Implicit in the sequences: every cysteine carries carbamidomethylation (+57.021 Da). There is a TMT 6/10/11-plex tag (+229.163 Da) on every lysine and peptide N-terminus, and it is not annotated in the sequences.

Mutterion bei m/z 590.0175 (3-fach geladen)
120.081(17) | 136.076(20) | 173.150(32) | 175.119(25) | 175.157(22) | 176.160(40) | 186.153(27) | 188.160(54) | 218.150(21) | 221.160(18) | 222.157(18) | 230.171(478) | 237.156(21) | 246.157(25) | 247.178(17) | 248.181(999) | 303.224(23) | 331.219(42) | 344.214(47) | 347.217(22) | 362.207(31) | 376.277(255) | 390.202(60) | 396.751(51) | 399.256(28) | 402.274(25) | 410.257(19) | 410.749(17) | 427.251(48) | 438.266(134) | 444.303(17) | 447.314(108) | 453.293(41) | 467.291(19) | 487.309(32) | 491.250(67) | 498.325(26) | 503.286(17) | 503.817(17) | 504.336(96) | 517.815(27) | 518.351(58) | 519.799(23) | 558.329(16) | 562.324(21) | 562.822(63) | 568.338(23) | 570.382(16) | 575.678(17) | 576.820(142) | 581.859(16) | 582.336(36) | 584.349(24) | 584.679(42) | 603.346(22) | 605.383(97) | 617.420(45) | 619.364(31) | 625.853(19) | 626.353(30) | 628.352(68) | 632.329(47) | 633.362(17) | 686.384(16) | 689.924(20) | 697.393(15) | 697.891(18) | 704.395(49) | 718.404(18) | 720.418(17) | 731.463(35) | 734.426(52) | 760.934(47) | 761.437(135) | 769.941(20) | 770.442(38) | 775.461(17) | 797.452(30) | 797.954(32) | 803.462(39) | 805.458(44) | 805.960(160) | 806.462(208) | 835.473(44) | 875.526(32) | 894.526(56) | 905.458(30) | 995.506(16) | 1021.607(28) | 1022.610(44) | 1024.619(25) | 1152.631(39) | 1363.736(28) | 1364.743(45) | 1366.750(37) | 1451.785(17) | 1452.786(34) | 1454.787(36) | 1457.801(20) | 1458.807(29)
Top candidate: SRFTVLTESAAK
Confidence: high
Modifications: only the fixed ones
Chemical formula: C73[13C]8H136N18[15N]2O23
Monoisotopic mass: 1767.0296 Da
Precursor error: +0.6 ppm
Bonds covered: 8 of 11
Protein: Neurofilament light polypeptide (Nefl, P08551)
Organism: Mus musculus
Observed mass: 1767.031 Da
Marked peaks: 120.08 is immonium F, 230.17 is tag ion, 237.16 is b2²⁺, 376.28 is y1, 410.75 is b5²⁺, 447.31 is y2, 467.29 is b6²⁺, 517.82 is b7²⁺, 518.35 is y3, 582.34 is b8²⁺, 584.35 is p-NH3³⁺, 584.68 is p-NH3³⁺ 13C, 603.35 is b3-NH3, 605.38 is y4, 625.85 is b9²⁺, 704.40 is b4-NH3, 734.43 is y5, 803.46 is b5-NH3, 835.47 is y6

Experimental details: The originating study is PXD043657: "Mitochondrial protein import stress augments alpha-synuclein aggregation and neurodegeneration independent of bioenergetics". Material from Mus musculus was analysed. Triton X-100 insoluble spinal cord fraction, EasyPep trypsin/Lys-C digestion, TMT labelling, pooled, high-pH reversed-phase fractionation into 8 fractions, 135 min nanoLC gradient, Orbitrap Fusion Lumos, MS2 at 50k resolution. Recorded for this sample: material: spinal cord, Triton X-100 insoluble fraction; extract: 0.5% Triton X-100 insoluble fraction. The protease used was trypsin. Instrument | Orbitrap Fusion Lumos.